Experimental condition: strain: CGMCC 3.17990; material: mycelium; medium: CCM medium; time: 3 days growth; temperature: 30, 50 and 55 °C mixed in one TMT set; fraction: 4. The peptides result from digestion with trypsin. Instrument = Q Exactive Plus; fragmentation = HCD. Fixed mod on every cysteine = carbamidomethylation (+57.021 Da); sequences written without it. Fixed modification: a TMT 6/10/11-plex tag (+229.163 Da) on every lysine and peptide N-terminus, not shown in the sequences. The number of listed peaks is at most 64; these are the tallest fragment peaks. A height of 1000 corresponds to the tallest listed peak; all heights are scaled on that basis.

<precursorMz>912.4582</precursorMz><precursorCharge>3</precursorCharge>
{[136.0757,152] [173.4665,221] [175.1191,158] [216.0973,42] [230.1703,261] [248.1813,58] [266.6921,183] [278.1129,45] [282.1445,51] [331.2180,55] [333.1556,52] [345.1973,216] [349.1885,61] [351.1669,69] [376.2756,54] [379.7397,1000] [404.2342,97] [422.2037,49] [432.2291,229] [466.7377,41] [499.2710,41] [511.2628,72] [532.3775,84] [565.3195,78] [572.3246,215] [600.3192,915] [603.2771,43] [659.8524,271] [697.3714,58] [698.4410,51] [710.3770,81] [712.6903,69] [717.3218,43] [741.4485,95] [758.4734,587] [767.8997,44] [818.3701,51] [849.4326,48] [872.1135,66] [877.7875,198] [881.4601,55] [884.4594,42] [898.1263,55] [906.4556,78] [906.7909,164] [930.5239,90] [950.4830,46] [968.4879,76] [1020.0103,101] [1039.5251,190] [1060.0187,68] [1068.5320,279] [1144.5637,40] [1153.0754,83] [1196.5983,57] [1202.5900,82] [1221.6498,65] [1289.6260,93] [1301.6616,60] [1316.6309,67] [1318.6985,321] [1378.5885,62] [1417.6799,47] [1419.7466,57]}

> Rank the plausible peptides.
DSPAPPSSAYNTPYQGDPEKR, firm

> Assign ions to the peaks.
136.08  imm. Y
175.12  y1
216.10  int(NT)
230.17  tag ion
266.69  y2++
278.11  int(YN)
282.14  int(PPS)
331.22  y3++
345.20  b1
379.74  y4++
404.23  a2
432.23  b2
532.38  y2
572.32  a4
600.32  b4
603.28  int(PPSSAY)
659.85  y9++
697.37  b5
710.38  y10++
741.45  y4-NH3
758.47  y4
881.46  b7
906.46  precursor-H2O+++
906.79  precursor-NH3+++
930.52  y6
950.48  b8-H2O
968.49  b8
1020.01  y16++
1039.53  b9
1060.02  y17-NH3++
1068.53  y17++
1202.59  b10
1221.65  y8
1301.66  y9-NH3
1316.63  b11
1318.70  y9
1417.68  b12
1419.75  y10